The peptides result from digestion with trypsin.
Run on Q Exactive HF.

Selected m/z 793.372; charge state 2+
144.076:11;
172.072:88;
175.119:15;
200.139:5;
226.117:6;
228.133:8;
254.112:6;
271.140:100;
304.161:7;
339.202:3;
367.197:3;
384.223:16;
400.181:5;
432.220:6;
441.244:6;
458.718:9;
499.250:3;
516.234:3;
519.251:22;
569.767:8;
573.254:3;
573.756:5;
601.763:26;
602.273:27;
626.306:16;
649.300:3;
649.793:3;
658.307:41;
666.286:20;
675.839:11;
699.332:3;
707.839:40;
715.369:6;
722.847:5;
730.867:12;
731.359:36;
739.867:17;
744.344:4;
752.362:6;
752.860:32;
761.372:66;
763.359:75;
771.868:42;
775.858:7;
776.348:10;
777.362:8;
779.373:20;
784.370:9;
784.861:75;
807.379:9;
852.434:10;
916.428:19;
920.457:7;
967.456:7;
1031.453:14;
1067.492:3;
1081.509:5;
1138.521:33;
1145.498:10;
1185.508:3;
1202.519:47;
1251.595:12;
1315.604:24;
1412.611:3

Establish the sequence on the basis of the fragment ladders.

Precursor at m/z 793.372 and 2+, hence neutral mass 1584.729 Da.

y ladder (C-terminus first), start = water + proton (19.018):
y1 175.119: +156.101 = R
y2 304.161: +129.042 = E
y3 432.220: +128.059 = Q
y4 519.251: +87.031 = S
y5 666.286: +147.035 = M(+15.99)
y6 779.373: +113.087 = L/I
y7 916.428: +137.055 = H
y8 1031.453: +115.025 = D
y9 1145.498: +114.045 = N
y10 1202.519: +57.021 = G
y11 1315.604: +113.085 = L/I
The gap from the last y ion to the whole peptide (MH+) is 270.13, which corresponds to tentatively N + R, order unknown

b ladder, starting at 1.007 for a proton, read from the N-terminus:
b? 172.072: +171.065 = tentatively G + N, order unknown
b? 271.140: +99.068 = V
b? 384.223: +113.083 = L/I
b? 441.244: +57.021 = G
b? 807.379: +366.135 = a stretch of undetermined residues
b? 920.457: +113.078 = L/I
b? 1067.492: +147.035 = M(+15.99)

Result: <gap 171.065>VLGNDHLM[Oxidation]SQER, incomplete where a mass is shown. Leu and Ile weigh the same, so both are written L.

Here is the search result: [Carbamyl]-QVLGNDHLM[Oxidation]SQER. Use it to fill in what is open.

The gap of 171.065 is [Carbamyl]-Q, calculated 171.064.
Total: 1584.731 Da calculated, 1584.729 Da from the precursor.

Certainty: good
Labelled peaks: 175.119: y1 | 304.161: y2 | 432.220: y3 | 519.251: y4 | 666.286: y5 | 779.373: y6 | 916.428: y7 | 458.718: y7^2+ | 1031.453: y8 | 516.234: y8^2+ | 1145.498: y9 | 573.254: y9^2+ | 1202.519: y10 | 601.763: y10^2+ | 1315.604: y11 | 658.307: y11^2+ | 707.839: y12^2+ | 172.072: b1 | 271.140: b2 | 384.223: b3 | 441.244: b4 | 807.379: b7 | 920.457: b8 | 1067.492: b9 | 715.369: y6-CH4SO | 852.434: y7-CH4SO | 967.456: y8-CH4SO | 1138.521: y10-CH4SO | 569.767: y10-CH4SO^2+ | 626.306: y11-CH4SO^2+ | 649.300: y11-H2O^2+ | 649.793: y11-NH3^2+ | 675.839: y12-CH4SO^2+ | 699.332: y12-NH3^2+ | 254.112: b2-NH3 | 367.197: b3-NH3 | 144.076: a1 | 761.372: precursor-CH4SO^2+ | 784.370: precursor-H2O^2+ | 784.861: precursor-NH3^2+ | 400.181: internal LGND